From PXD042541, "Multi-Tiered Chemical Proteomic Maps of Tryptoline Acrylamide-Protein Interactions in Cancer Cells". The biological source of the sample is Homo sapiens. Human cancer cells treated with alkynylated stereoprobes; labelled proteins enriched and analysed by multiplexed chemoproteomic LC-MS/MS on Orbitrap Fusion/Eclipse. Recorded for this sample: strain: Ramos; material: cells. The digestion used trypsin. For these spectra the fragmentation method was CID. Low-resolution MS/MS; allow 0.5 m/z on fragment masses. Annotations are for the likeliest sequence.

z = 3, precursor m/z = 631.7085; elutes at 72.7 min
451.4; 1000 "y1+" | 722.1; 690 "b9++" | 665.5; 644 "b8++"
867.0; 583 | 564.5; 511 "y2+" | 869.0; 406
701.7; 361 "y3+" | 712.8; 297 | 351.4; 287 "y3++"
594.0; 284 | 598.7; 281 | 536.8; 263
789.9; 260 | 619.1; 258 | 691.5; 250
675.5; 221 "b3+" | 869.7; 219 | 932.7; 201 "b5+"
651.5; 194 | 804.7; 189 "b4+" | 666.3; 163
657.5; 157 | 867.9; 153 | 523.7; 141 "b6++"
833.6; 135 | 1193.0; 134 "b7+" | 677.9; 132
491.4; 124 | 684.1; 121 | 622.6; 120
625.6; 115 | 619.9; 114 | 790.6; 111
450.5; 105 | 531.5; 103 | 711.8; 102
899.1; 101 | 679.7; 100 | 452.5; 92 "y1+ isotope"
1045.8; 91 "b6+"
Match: [TMTpro]-EIQEQLFHIK[TMTpro]
Confidence: confident
Other contenders: none in contention
Intensity explained: 46%; Bond coverage: 7 of 9; Protein: Protein associated with UVRAG as autophagy enhancer (RUBCNL, Q9H714); Position in protein: 524-533; Observed mass: 1892.104 Da